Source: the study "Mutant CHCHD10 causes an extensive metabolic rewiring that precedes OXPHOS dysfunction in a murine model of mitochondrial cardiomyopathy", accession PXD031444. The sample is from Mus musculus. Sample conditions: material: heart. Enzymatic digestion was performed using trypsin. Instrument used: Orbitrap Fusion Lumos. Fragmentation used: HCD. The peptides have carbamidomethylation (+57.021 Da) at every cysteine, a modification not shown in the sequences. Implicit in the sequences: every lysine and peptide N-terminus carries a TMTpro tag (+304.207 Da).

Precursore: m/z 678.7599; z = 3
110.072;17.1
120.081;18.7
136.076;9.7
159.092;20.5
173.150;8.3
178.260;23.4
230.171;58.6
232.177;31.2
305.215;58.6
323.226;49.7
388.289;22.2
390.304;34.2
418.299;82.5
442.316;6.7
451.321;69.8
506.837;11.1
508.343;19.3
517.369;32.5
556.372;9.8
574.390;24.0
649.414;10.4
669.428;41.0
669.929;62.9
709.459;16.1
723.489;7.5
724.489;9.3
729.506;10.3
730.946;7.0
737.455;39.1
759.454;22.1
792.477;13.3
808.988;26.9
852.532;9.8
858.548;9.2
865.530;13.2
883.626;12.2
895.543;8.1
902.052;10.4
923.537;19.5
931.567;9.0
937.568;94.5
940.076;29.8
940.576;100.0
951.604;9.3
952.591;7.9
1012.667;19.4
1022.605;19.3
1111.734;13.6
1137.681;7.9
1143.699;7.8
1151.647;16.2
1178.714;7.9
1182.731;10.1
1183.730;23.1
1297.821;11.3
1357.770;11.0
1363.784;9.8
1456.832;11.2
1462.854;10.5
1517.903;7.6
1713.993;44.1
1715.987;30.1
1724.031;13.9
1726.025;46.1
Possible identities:
- IVGYWVEKK (prob. 99%)
Mods: only the fixed ones | Monoisotopic mass: 2033.2495 Da | Precursor mass error: +4.1 ppm | Intensity explained: 41% | Bonds covered: 8 of 8 | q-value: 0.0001
Ion assignments: {"y1 +K": 451.321, "y2 +K": 883.626, "y2^2": 442.316, "y3 +E": 1012.667, "y3^2": 506.837, "y4 +V": 1111.734, "y4^2": 556.372, "y5 +W": 1297.821, "y5^2": 649.414, "y6^2 +Y": 730.946, "y7 +G": 1517.903, "y7^2": 759.454, "y8^2 +V": 808.988, "b1 +I": 418.299, "b2 +V": 517.369, "b3 +G": 574.390, "b4 +Y": 737.455, "b5 +W": 923.537, "b6 +V": 1022.605, "b7 +E": 1151.647, "b8^2 +K": 792.477, "a1": 390.304, "a4": 709.459, "a5": 895.543, "immonium Y": 136.076, "immonium W": 159.092, "whole tag": 305.215}